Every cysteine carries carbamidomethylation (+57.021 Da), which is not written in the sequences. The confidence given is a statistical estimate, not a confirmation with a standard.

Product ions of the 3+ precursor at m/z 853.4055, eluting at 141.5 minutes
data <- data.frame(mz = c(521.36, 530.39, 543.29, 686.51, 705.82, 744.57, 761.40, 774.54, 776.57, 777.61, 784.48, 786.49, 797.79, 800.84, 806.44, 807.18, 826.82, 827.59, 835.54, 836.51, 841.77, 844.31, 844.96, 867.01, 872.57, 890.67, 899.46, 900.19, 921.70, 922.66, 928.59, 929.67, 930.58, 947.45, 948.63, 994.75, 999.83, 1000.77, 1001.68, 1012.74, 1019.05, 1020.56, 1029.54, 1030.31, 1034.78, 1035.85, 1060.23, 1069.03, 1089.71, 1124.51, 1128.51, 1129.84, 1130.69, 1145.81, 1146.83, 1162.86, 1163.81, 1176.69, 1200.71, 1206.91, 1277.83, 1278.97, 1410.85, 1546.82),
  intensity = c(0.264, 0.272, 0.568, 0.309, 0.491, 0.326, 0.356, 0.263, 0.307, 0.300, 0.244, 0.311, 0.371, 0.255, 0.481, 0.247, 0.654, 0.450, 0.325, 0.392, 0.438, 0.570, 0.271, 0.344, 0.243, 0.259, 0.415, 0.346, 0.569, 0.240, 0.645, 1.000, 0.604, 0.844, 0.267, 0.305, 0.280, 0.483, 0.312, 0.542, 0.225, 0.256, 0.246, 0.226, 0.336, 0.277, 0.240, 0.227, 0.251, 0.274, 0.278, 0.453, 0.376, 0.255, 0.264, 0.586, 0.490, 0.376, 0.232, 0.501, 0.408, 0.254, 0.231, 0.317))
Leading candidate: TNGVEFLGEPNQMEWGTFVQFK, probable
Modifications: none
Mass error: -0.0 ppm
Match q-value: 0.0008
Organism: Bacillus subtilis
Assigned peaks: 947.45 b9, 1012.74 y8, 1206.91 b21(2+), 806.44 y13(2+), 899.46 y15(2+), 761.40 b7, 867.01 b15(2+), 1546.82 b14, 948.63 b9 isotope, 521.36 y4, 890.67 y15-18(2+), 1020.56 y17-18(2+), 1029.54 y17(2+), 1060.23 b19-18(2+), 1069.03 b19(2+)

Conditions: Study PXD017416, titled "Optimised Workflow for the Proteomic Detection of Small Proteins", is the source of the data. Biological source: Bacillus subtilis subsp. subtilis str. 168. The digesting enzyme was trypsin. Fragment ions were generated by CID. The fragment scans are low resolution (about ±0.5 m/z).